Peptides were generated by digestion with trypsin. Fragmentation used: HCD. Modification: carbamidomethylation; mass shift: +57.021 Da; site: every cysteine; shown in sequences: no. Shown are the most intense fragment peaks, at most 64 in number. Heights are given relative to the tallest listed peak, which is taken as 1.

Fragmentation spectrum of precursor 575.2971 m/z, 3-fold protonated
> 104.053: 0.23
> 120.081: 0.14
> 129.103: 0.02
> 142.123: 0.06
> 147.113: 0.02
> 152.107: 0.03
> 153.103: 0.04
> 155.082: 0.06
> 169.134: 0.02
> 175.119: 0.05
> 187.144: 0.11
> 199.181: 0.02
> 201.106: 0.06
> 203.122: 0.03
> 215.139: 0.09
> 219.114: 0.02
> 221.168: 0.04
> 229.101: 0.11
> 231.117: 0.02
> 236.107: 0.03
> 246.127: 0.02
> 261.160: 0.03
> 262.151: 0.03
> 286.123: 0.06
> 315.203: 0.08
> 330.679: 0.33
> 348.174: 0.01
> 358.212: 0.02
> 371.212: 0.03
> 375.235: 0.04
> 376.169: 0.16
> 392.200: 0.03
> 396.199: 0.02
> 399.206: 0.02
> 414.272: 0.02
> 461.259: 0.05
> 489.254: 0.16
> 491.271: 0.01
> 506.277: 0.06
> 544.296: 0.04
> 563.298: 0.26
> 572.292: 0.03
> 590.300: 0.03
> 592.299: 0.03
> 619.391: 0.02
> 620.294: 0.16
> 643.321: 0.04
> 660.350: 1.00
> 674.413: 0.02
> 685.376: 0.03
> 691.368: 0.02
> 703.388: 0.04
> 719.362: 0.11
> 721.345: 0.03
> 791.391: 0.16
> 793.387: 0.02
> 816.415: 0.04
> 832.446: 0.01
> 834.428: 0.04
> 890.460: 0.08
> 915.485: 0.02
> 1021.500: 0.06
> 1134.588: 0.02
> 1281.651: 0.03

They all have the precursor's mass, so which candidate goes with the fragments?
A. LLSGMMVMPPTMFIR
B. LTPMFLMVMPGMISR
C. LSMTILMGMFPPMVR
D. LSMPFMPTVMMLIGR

Option B. Matches among the b and y ions: 1 for A, 17 for B, 1 for C and 1 for D.

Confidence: 99%
Peak labels:
- y1, 175.119
- y2, 262.151
- y3, 375.235
- y4, 506.277
- y5, 563.298
- y6, 660.350
- y6^2, 330.679
- y7, 791.391
- y7^2, 396.199
- y8, 890.460
- y9, 1021.500
- y10, 1134.588
- y11, 1281.651
- b2, 215.139
- b5, 590.300
- b6, 703.388
- b7, 834.428
- y3-NH3, 358.212
- y4-NH3, 489.254
- y6-NH3, 643.321
- b5-H2O, 572.292
- b6-H2O, 685.376
- b7-H2O, 816.415
- b8-H2O, 915.485
- a2, 187.144
- PG internal, 155.082
- PM-CO internal, 201.106
- MV-CO internal, 203.122
- PM internal, 229.101
- MV internal, 231.117
- FL internal, 261.160
- MPG internal, 286.123
- PMF internal, 376.169
- MFL internal, 392.200
- PGMI internal, 399.206
- FLMV internal, 491.271
- PMFLM internal, 620.294
- PMFLMV internal, 719.362
- M immonium, 104.053
- F immonium, 120.081